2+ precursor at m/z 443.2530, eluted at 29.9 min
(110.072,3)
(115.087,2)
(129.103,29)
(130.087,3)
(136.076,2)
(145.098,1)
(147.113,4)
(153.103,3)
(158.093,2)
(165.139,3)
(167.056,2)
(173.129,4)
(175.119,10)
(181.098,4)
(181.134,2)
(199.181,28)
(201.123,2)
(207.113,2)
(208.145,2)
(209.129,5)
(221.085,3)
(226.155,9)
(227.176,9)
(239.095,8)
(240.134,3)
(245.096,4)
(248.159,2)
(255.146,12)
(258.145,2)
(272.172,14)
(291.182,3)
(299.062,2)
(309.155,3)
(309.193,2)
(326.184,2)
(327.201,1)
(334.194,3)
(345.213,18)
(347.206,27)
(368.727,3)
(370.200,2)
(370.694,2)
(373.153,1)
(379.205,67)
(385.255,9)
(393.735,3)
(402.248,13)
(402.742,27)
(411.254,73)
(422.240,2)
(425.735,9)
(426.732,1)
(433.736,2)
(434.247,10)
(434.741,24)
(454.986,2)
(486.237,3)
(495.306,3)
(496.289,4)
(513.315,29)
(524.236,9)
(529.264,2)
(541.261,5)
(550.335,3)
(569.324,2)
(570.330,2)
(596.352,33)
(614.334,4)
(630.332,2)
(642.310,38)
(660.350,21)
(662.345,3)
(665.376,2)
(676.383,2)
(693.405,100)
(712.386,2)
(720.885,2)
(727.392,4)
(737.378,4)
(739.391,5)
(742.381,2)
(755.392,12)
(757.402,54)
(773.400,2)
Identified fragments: 158.09 y1-NH3, 175.12 y1, 208.15 b2-H2O, 209.13 b2-NH3, 226.16 b2, 255.15 y2-NH3, 272.17 y2, 309.19 b3-CH4SO, 347.21 y6-CH4SO++, 370.69 y6-NH3++, 373.15 internal-PM(+15.99)Q, 379.21 y6++, 385.26 y3, 411.25 prec-CH4SO++, 434.25 prec-H2O++, 434.74 prec-NH3++, 486.24 internal-PM(+15.99)QL, 495.31 y4-H2O, 496.29 y4-NH3, 513.32 y4, 550.34 b5-CH4SO, 596.35 y5-CH4SO, 614.33 b5, 660.35 y5, 693.41 y6-CH4SO, 757.40 y6
Best candidate: KPM(+15.99)QLPR, very strong
PTMs: oxidation on M3 | Theoretical neutral mass: 884.4902 Da | Precursor mass error: +1.4 ppm | Matched intensity: 62% | Protein: Cyclin-dependent kinase 19 (CDK19, Q9BWU1) | Location: 119-125 | Measured neutral mass: 884.491 Da

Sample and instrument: The sample was taken from Homo sapiens. The digestion used trypsin. The technique used to fragment the peptides was HCD.